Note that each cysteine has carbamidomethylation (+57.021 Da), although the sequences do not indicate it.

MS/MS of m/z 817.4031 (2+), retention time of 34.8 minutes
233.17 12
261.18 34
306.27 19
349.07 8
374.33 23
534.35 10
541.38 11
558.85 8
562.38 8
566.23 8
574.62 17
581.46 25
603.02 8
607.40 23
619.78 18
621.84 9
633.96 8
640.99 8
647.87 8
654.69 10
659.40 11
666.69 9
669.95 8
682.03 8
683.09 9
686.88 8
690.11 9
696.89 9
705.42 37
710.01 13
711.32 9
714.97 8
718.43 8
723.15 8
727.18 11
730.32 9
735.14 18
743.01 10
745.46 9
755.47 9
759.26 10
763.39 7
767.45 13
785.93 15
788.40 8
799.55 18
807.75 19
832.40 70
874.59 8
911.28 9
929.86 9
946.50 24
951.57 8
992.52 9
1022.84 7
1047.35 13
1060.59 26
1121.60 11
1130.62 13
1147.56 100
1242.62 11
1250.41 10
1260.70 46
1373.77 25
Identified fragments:
ion	m/z
y2+ +MR	306.27
y5+ +GED	607.40
y7+ +PQ	832.40
y8+ +N	946.50
y9+ +N	1060.59
y10+ +S	1147.56
y11+ +L	1260.70
y12+ +L	1373.77
b2+ +LF	261.18
b3+ +L	374.33
y6-NH3+	718.43
y11-H2O+	1242.62
a2+	233.17
y10++ or b5+	574.62
Best candidate: LFLLSNNPQGEDMR
Conf.: 0.99
Chemical formula: C70H112N20O23S; Calculated monoisotopic mass: 1632.7930 Da; Error: -0.8 ppm; Explained intensity: 45%; Bonds covered: 8 of 13; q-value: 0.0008; Measured neutral mass: 1632.792 Da; Order not shown by the fragments: L1-F2, P8-Q9, G10-D12, M13-R14

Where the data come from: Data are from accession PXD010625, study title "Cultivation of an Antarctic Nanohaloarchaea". The sample: run type: fraction series; organism: Candidatus Nanohaloarchaeum antarcticus with Halorubrum lacusprofundi (enrichment co-culture); material: cells (whole cell protein extract); extract: SDS-PAGE gel slice, in-gel trypsin digest; fraction: gel slice 175-315 kDa. Digestion protease: trypsin. Acquisition instrument: Orbitrap Fusion Lumos. Fragment m/z values are accurate only to about 0.5.